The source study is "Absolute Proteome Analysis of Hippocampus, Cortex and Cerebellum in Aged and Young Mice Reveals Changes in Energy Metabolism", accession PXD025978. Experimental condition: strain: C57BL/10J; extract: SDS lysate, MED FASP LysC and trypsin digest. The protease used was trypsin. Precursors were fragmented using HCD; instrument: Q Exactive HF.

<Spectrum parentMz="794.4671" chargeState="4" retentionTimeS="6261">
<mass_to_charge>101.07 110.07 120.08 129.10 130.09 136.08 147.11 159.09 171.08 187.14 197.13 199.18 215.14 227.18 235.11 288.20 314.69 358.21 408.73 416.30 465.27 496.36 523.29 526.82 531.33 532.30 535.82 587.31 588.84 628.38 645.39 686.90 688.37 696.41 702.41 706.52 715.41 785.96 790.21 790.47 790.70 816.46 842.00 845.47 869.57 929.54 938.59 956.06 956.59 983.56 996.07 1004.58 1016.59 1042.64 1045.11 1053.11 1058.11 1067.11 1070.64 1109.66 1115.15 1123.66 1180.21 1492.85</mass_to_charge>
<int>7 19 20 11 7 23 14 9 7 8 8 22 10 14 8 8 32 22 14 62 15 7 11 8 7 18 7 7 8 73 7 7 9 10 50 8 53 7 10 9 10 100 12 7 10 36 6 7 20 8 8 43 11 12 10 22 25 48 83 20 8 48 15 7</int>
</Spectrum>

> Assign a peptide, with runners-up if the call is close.
ILIRPLYSNPPLN[+0.9840]GARIAATILTSPDLRK (prob. 98%)

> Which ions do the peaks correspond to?
129.10	y1-H2O
130.09	y1-NH3
136.08	Y immonium
147.11	y1
187.14	int(TI-CO)
197.13	int(TI-H2O)
199.18	a2
215.14	int(TI)
227.18	b2
288.20	b5-H2O(2+)
314.69	y5(2+)
358.21	y6(2+)
408.73	y7(2+)
416.30	y3
465.27	y8(2+)
496.36	b4
526.82	b9-H2O(2+)
531.33	y4
535.82	b9(2+)
628.38	y5
702.41	y20(3+)
715.41	y6
790.21	precursor-NH3(4+)
790.47	precursor-NH3(4+) 13C
816.46	y7
842.00	y16(2+)
869.57	b7
929.54	y8
938.59	b8-H2O
956.06	y18(2+)
956.59	b8
983.56	y27(3+)
996.07	y19-NH3(2+)
1004.58	y19(2+)
1016.59	b19(2+)
1042.64	a9
1053.11	y20(2+)
1058.11	b20-H2O(2+)
1067.11	b20(2+)
1070.64	b9
1115.15	b21-NH3(2+)
1123.66	b21(2+)
1492.85	b13

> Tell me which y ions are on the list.
y1, y3, y4, y5, y6, y7, y8, y16, y18, y19, y20 and y27.

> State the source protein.
Aspartate aminotransferase, mitochondrial (Got2, P05202), residues 310 to 338.